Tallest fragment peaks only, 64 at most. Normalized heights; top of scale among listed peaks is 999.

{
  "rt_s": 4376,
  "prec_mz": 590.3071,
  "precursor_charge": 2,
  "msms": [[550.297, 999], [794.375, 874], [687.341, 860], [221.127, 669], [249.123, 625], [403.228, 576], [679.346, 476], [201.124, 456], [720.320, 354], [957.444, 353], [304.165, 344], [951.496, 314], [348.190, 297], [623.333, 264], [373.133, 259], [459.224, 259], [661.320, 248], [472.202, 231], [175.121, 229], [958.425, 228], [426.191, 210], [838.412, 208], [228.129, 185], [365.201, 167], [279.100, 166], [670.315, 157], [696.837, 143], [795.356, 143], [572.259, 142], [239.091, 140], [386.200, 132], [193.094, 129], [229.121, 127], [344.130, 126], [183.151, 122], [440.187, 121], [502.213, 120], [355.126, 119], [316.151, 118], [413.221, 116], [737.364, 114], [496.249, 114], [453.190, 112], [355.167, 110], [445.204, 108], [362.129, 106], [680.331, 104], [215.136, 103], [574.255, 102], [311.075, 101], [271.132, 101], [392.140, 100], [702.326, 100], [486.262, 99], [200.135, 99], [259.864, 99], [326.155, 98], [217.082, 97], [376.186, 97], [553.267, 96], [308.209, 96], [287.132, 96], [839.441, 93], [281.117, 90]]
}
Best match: DILTNWYVR
Probability: 0.65
Competing matches: other 0.35
Peaks accounted for: y1 175.121, a2 201.124, b2 229.121, y4 623.333, y5 737.364, y6 838.412, y7 951.496

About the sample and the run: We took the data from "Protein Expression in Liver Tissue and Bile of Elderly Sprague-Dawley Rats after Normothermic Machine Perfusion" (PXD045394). The specimen is from Rattus norvegicus. Experimental condition: strain: Sprague-Dawley; material: liver tissue. Proteolytic enzyme: trypsin. What were the spectra measured on? impact II.